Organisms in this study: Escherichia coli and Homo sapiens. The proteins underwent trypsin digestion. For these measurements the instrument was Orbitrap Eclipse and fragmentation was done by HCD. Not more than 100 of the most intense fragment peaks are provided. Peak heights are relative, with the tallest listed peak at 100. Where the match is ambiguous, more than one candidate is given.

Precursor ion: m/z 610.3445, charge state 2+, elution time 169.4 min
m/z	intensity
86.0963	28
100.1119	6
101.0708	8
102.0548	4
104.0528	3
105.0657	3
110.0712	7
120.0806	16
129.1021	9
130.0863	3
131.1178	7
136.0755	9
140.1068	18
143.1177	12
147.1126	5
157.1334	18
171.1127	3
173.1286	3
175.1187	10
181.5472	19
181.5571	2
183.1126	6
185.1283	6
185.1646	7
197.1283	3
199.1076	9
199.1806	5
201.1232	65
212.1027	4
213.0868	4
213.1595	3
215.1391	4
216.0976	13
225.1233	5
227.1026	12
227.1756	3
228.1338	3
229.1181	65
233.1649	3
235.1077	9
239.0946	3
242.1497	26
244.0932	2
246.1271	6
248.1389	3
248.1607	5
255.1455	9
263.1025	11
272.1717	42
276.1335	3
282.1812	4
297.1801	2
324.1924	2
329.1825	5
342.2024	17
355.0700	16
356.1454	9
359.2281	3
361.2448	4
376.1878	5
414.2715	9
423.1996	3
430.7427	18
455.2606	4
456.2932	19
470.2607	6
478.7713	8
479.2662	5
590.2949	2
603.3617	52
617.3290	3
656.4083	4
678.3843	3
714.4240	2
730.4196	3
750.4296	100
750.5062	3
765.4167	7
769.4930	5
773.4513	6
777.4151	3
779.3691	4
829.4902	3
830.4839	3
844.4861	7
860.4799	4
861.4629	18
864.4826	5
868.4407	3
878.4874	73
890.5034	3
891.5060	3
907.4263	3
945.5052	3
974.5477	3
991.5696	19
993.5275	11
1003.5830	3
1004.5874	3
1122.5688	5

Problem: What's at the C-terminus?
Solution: R (arginine).

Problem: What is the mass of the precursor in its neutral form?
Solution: It comes to 1218.674 Da, via (m/z − 1.00728) × 2.

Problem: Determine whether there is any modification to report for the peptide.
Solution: Yes, as follows: propionylation on K7.

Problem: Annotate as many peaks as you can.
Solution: 86.0963 = imm L/I | 101.0708 = imm Q | 120.0806 = imm F | 175.1187 = y1 | 199.1806 = int(LL-CO) | 201.1232 = a2 | 227.1756 = int(LL) | 229.1181 = b2 | 242.1497 = int(LQ) | 248.1389 = int(QF-CO) | 255.1455 = y2-NH3 | 272.1717 = y2 | 276.1335 = int(QF) | 282.1812 = int(K[Propionyl]P) | 324.1924 = b3-H2O | 342.2024 = b3 | 423.1996 = int(QFF) | 456.2932 = y3 | 470.2607 = b4 | 479.2662 = int(FFK[Propionyl]) | 603.3617 = y4 | 617.3290 = b5 | 750.4296 = y5 | 861.4629 = y6-NH3 | 878.4874 = y6 | 974.5477 = y7-NH3 | 991.5696 = y7

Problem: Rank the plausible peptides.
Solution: DLLQFFK[Propionyl]PR, probability 90%

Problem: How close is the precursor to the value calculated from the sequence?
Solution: Theoretical m/z 610.3453; mass error -1.3 ppm.

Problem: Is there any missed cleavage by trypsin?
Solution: No, none.